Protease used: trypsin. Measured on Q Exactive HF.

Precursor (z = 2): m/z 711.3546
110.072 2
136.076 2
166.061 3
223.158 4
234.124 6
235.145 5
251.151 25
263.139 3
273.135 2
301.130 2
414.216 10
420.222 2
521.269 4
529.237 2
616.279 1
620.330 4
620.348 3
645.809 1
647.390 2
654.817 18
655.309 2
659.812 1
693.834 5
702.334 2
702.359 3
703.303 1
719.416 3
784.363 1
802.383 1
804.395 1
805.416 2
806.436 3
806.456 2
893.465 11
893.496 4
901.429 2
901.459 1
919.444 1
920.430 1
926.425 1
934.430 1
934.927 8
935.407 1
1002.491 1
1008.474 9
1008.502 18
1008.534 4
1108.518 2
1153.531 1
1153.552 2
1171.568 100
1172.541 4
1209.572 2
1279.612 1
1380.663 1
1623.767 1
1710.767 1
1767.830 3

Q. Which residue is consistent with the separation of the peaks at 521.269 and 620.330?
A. Subtraction gives 99.061, which matches the residue mass of valine (V) (99.068).

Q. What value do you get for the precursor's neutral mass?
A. The expression (m/z − 1.00728) × 2 evaluates to 1420.695 Da.

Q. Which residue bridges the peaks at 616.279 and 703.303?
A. A difference of 87.024 is observed; it matches serine (S), residue mass 87.032.

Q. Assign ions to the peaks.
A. 420.222 [y4], 521.269 [y5 +T], 620.330 [y6 +V], 719.416 [y7 +V], 806.436 [y8 +S], 893.465 [y9 +S], 1008.502 [y10 +D], 1171.568 [y11 +Y], 654.817 [y12^2+ +H], 251.151 [b2 +LH], 414.216 [b3 +Y], 529.237 [b4 +D], 616.279 [b5 +S], 703.303 [b6 +S], 802.383 [b7 +V], 901.429 [b8 +V], 1002.491 [b9 +T], 1153.552 [y11-H2O], 645.809 [y12-H2O^2+], 784.363 [b7-H2O], 1172.541 [b11-H2O], 223.158 [a2], 702.359 [prec-H2O^2+], 273.135 [internal-HY-CO], 301.130 [internal-HY], 110.072 [immonium H], 136.076 [immonium Y]

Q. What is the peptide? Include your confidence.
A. LHYDSSVVTSTGR
Match confidence: 99%

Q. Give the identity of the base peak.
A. The m/z 1171.568 peak is y11, meaning the last 11 residues (YDSSVVTSTGR), charge 1+.